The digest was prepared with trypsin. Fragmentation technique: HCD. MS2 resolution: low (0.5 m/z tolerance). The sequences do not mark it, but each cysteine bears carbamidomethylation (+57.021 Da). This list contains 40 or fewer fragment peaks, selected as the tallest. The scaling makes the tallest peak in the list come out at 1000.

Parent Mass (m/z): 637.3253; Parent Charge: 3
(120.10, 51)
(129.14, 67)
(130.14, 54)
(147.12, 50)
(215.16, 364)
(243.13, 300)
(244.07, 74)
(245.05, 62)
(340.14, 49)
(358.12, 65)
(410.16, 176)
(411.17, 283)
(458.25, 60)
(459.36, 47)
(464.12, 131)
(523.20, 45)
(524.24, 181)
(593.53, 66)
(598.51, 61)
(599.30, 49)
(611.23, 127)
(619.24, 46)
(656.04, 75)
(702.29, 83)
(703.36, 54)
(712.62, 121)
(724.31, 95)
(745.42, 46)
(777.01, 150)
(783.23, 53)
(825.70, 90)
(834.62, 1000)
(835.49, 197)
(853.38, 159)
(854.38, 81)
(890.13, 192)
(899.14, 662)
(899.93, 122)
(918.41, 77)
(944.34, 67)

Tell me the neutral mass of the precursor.
Evaluating 3 × (m/z − 1.00728) gives 1908.954 Da.

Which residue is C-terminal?
Lysine (K)

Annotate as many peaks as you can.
{"147.12": "y1 +K", "464.12": "y4 +STE", "611.23": "y5 +F", "724.31": "y6 +L", "853.38": "y7 +E", "598.51": "y10++ +KTI", "656.04": "y11++ +D", "712.62": "y12++ +L", "777.01": "y13++ +E", "834.62": "y14++ +D", "899.14": "y15++ +E", "243.13": "b2 +IE", "358.12": "b3 +D", "944.34": "b8", "340.14": "b3-H2O", "215.16": "a2", "120.10": "F immonium", "854.38": "y7 isotope"}

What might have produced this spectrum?
IEDELDKTIELFSTEK
Confidence: 99%

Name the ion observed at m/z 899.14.
That peak, m/z 899.14, is y15++: the last 15 residues (EDELDKTIELFSTEK), charge 2+.

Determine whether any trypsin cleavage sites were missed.
The chain stayed uncut after K7, which makes 1.

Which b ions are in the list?
b2, b3 and b8.

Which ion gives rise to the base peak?
The annotation at m/z 834.62 is y14++, which stands for the last 14 residues (DELDKTIELFSTEK), charge 2+.